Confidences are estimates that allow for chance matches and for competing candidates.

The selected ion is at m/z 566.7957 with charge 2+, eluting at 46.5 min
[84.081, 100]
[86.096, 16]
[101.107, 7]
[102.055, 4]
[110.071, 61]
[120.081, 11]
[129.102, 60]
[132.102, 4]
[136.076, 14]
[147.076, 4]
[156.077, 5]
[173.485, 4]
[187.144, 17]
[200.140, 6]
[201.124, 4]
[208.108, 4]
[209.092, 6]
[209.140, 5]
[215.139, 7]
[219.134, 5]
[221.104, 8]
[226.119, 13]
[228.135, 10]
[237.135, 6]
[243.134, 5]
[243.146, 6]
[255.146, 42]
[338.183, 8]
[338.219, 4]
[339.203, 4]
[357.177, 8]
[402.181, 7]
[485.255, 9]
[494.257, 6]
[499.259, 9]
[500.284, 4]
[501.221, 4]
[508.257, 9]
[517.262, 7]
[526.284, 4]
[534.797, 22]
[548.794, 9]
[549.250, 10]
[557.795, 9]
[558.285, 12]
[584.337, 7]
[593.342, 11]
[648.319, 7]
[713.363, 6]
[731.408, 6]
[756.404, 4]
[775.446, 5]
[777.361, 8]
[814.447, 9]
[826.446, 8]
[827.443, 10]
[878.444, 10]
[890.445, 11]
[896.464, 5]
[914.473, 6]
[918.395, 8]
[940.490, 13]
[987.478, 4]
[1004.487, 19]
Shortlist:
1) KNLEVFM(+15.99)HV (confident)
Modifications: oxidation on M7
Chemical formula: C51H81N13O14S
Calculated monoisotopic mass: 1131.5747 Da
Error: +1.9 ppm
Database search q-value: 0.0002
Source protein: Fatty acyl-CoA reductase 1 (FAR1, Q8WVX9)
Measured neutral mass: 1131.577 Da
Residues whose order the peaks leave open: none
Labelled peaks: 255.146 = y2, 402.181 = y3, 549.250 = y4, 648.319 = y5, 777.361 = y6, 890.445 = y7, 1004.487 = y8, 243.146 = b2, 584.337 = b5, 731.408 = b6, 878.444 = b7, 508.257 = b8^2, 237.135 = y2-H2O, 338.183 = y3-CH4SO, 713.363 = y6-CH4SO, 826.446 = y7-CH4SO, 940.490 = y8-CH4SO, 226.119 = b2-NH3, 338.219 = b3-H2O, 339.203 = b3-NH3, 814.447 = b7-CH4SO, 101.107 = a1, 534.797 = prec-CH4SO^2, 557.795 = prec-H2O^2, 558.285 = prec-NH3^2, 357.177 = int(NLE), 84.081 = imm K-NH3, 86.096 = imm L/I, 102.055 = imm E, 110.071 = imm H, 120.081 = imm F
Probable co-eluting peptide: RLPPEYASTV (2+, m/z 566.80): 219.134 = y2, 593.342 = b5, 756.404 = b6, 827.443 = b7, 914.473 = b8

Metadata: The sample was prepared from Homo sapiens. Recorded for this sample: run type: fraction series; strain: SK-N-MC expressing HLA-A*02:01; material: cells; health: Ewing sarcoma; treatment: interferon gamma; dose: 100 IU/mL; time: 24 h; extract: HLA class I peptides (bb7.2 immunoprecipitation); fraction: 4. A protease was not used on the sample before the peptides were measured. Instrument and fragmentation method: Orbitrap Fusion, HCD.